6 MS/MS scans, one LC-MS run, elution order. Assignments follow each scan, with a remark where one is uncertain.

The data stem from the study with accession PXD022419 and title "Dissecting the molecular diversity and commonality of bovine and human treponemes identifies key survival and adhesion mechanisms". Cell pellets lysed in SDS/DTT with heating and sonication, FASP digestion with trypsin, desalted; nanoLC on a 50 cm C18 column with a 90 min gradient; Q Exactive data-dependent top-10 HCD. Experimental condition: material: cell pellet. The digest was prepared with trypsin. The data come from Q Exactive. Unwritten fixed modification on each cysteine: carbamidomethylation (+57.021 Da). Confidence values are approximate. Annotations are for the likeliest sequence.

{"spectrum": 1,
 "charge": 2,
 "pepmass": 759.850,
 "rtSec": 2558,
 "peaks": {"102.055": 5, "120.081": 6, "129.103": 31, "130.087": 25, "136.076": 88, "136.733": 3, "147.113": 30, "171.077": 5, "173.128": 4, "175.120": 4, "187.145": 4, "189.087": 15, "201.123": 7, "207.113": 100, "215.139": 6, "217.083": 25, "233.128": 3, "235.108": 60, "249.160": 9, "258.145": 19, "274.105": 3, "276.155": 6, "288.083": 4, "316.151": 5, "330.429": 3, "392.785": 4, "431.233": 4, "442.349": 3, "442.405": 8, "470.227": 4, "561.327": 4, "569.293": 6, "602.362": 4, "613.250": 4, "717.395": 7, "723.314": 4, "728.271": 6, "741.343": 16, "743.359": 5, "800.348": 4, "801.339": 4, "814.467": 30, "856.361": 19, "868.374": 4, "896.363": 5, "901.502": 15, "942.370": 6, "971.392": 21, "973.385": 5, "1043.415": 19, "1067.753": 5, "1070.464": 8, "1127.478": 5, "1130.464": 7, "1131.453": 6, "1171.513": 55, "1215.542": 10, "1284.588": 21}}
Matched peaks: 102.055 immonium E; 129.103 y1-H2O; 130.087 y1-NH3; 136.076 immonium Y; 147.113 y1; 173.128 internal TV-CO; 187.145 internal IT-CO; 201.123 internal TV; 207.113 a2; 215.139 internal IT; 235.108 b2; 258.145 y2-H2O; 276.155 y2; 316.151 internal TVD; 431.233 b4-H2O; 741.343 y6; 856.361 y7; 971.392 y8; 1070.464 y9; 1130.464 b10; 1171.513 y10; 1284.588 y11
Peptide call: AYITVDDSENLEK + a sodium ion in place of a proton (+21.982 Da) (site open)
Confidence in the match: probable
Alternatives: none found
Neutral mass: 1517.685 Da

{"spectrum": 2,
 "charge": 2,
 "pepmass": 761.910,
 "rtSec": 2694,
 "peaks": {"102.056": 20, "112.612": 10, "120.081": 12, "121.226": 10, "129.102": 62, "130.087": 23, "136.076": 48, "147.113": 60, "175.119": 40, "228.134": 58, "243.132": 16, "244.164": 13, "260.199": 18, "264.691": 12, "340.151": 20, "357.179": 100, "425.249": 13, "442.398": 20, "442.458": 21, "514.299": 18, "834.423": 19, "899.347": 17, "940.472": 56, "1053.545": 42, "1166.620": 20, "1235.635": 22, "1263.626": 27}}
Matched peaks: 102.056 immonium E; 129.102 y1-H2O; 130.087 y1-NH3; 147.113 y1; 228.134 b2; 243.132 internal EL; 260.199 y2; 340.151 b3-NH3; 357.179 b3; 940.472 y9; 1053.545 y10; 1166.620 y11; 1263.626 b12
Peptide call: INELIAAQTGTEIK + a sodium ion in place of a proton (+21.982 Da) (site open)
Confidence in the match: possible
Alternatives: none found
Neutral mass: 1521.805 Da

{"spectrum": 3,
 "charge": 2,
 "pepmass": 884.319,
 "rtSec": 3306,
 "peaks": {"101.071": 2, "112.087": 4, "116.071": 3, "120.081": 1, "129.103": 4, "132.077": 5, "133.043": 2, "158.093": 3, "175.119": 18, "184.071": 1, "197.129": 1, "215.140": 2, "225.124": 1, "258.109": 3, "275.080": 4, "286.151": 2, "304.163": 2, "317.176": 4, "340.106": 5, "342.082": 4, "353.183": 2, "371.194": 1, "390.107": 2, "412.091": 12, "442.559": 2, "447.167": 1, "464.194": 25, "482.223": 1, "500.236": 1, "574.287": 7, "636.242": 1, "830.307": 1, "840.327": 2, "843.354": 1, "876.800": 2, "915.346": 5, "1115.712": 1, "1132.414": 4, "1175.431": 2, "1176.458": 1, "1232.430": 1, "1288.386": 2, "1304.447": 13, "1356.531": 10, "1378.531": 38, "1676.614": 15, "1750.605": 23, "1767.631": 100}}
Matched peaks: 112.087 immonium R-NH3; 120.081 immonium F; 133.043 immonium C(cam); 158.093 y1-NH3; 175.119 y1; 275.080 b2; 286.151 y2-H2O; 304.163 y2; 412.091 b3; 447.167 y3-NH3; 464.194 y3; 636.242 y5; 840.327 y7; 1304.447 b11; 1767.631 p
Peptide call: NCDWGCIGFGDCER + a sodium ion in place of a proton (+21.982 Da) (site open)
Confidence in the match: probable
Alternatives: none found
Neutral mass: 1766.623 Da

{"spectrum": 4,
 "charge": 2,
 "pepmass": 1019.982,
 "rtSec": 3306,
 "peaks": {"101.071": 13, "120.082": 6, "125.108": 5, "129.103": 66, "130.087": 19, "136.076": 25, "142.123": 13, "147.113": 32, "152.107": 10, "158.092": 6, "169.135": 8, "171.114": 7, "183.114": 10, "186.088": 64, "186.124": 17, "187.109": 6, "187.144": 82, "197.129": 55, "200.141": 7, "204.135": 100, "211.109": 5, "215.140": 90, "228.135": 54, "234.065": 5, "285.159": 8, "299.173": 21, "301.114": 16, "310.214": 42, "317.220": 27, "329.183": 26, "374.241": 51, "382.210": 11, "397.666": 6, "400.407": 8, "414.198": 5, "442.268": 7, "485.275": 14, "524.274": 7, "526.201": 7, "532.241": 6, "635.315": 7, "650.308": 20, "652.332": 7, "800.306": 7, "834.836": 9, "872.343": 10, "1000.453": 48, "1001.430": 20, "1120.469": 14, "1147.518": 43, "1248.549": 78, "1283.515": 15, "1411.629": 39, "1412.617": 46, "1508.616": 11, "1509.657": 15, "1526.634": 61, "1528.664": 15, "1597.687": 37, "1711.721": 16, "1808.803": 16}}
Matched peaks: no ion series assigned
Peptide call: no reliable match
Neutral mass: 2037.949 Da

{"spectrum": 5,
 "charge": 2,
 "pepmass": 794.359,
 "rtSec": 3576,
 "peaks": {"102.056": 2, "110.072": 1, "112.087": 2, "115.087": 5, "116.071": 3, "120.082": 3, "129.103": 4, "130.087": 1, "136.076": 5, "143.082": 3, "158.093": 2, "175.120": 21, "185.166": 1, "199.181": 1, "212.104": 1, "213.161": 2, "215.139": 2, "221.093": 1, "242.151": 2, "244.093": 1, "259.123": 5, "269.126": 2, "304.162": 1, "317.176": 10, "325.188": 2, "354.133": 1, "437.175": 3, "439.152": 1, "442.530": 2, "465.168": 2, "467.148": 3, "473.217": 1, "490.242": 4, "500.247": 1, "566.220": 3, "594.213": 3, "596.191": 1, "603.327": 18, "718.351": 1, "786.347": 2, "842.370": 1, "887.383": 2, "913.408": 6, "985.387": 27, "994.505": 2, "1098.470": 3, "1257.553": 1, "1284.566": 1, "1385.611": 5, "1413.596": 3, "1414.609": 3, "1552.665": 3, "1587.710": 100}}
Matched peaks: 102.056 immonium E; 112.087 immonium R-NH3; 115.087 a2; 136.076 immonium Y; 143.082 b2; 158.093 y1-NH3; 175.120 y1; 304.162 y2; 437.175 a5; 465.168 b5; 473.217 y3-NH3; 490.242 y3; 566.220 a6; 594.213 b6; 603.327 y4; 718.351 y5; 985.387 b9; 994.505 y7; 1098.470 b10; 1257.553 y9-NH3; 1284.566 b11; 1413.596 b12; 1414.609 b12 M+1; 1587.710 p
Peptide call: AAGNEEIYDIWER, carrying a sodium ion in place of a proton (+21.982 Da) at an undetermined site
Confidence in the match: probable
Alternatives: none found
Neutral mass: 1586.703 Da

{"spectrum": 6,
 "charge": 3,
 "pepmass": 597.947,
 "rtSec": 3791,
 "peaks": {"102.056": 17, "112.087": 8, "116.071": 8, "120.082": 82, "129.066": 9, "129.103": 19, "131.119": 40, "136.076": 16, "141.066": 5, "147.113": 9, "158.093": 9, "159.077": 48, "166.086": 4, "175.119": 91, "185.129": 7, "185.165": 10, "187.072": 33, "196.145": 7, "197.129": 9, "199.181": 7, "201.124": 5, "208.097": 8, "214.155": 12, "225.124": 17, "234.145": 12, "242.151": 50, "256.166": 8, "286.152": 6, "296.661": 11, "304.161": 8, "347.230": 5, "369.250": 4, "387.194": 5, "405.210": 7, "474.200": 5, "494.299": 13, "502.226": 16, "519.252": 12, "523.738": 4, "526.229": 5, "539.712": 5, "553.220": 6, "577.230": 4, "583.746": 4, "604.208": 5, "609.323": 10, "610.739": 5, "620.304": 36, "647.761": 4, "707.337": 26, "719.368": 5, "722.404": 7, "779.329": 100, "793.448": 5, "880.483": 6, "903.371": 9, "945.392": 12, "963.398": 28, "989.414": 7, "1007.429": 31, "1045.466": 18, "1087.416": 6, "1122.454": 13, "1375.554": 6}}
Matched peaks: 102.056 immonium E; 112.087 immonium R-NH3; 120.082 immonium F; 158.093 y1-NH3; 175.119 y1; 201.124 internal VT; 214.155 a2; 225.124 b2-NH3; 242.151 b2; 286.152 y2-H2O; 304.161 y2; 387.194 y3-H2O; 405.210 y3; 494.299 b5-NH3; 502.226 y4-NH3; 519.252 y4; 583.746 y9++; 609.323 b6-NH3; 620.304 y5; 719.368 y6; 779.329 b7
Peptide call: IQIVGDDFFVTNTER with a calcium ion in place of two protons (+37.947 Da) (unlocalised)
Confidence in the match: probable
Alternatives: none found
Neutral mass: 1790.819 Da